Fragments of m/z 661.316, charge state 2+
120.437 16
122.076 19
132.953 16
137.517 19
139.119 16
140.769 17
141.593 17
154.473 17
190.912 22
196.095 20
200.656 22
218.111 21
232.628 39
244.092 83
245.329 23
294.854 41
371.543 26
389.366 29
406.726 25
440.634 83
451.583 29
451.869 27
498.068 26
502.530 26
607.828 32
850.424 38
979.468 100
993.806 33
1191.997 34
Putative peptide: GGEVEDFEQLAK
Match confidence: 0.90
Modifications: none | Calculated mass: 1320.6198 Da | Bond coverage: 3 of 11
Peak identities: 850.424: y7 | 979.468: y8 | 244.092: b3

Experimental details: The sample was obtained from Arabidopsis thaliana. Sample details: strain: Col-0; extract: anti-YFP co-immunoprecipitate. The peptides come from proteins digested with trypsin. Spectrometer: Q Exactive. Multiply charged fragments may be listed at their singly charged m/z, since the data were charge-deconvoluted.